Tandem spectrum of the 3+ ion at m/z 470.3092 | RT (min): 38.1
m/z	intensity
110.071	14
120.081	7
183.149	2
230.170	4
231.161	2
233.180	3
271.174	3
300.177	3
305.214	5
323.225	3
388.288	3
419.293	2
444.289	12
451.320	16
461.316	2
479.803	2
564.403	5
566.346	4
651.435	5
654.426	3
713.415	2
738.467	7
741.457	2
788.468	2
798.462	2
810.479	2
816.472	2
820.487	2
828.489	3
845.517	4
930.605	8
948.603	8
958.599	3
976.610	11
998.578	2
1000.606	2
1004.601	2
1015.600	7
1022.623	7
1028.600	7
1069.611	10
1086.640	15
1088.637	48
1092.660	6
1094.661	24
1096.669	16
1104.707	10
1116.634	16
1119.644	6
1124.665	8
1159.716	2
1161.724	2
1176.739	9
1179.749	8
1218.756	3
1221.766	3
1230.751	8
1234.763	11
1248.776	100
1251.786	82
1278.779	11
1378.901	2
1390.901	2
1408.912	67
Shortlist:
  (tmtpro)-RPLSSLK(tmtpro) (confidence 90%)
Modified residues: a TMTpro tag on the N-terminus and a TMTpro tag on K7
Formula: C51[13C]14H115N13[15N]4O16
Precursor error: -0.1 ppm
Measured neutral mass: 1407.906 Da
Peak identities:
m/z 231.16: b1^2
m/z 271.17: b2-NH3^2
m/z 305.21: intact tag
m/z 451.32: y1
m/z 461.32: b1
m/z 479.80: b6^2
m/z 564.40: y2
m/z 651.44: y3
m/z 654.43: b3-NH3
m/z 738.47: y4
m/z 741.46: b4-NH3
m/z 828.49: b5-NH3
m/z 845.52: b5
m/z 930.61: a6
m/z 948.60: y6
m/z 958.60: b6
m/z 1408.91: p

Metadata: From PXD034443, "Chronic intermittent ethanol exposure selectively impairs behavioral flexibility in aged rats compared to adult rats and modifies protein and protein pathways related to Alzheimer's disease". The analysed material came from Rattus norvegicus. Sample details: material: hippocampus; time: aged (70 weeks old at start); tmt mix: ethanol gavage and water gavage rats; fraction: 19. The enzyme used for digestion was trypsin. Spectra from Q Exactive HF.